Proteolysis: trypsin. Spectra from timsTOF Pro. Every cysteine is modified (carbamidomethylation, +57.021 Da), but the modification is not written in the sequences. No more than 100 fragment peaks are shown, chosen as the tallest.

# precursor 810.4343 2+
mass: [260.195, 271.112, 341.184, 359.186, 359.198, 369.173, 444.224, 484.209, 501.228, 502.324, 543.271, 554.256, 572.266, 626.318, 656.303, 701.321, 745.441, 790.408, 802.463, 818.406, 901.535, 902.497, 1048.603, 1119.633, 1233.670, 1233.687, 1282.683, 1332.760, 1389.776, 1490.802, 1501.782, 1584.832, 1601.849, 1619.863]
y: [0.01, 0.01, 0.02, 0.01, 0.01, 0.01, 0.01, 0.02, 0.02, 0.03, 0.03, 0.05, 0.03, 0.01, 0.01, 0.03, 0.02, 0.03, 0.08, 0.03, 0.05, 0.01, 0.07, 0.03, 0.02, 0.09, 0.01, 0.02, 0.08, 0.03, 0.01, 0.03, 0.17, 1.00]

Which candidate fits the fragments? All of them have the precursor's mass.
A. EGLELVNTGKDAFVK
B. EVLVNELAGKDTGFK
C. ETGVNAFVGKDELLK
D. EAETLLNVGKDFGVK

Option C.

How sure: 99%
Ion assignments: 260.195 [y2], 369.173 [b4-H2O], 484.209 [b5-NH3], 501.228 [b5], 502.324 [y4], 554.256 [b6-H2O], 572.266 [b6], 701.321 [b7-H2O], 745.441 [y6], 790.408 [a8], 802.463 [y7], 818.406 [b8], 901.535 [y8], 1048.603 [y9], 1119.633 [y10], 1233.687 [y11], 1332.760 [y12], 1389.776 [y13], 1490.802 [y14], 1619.863 [precursor]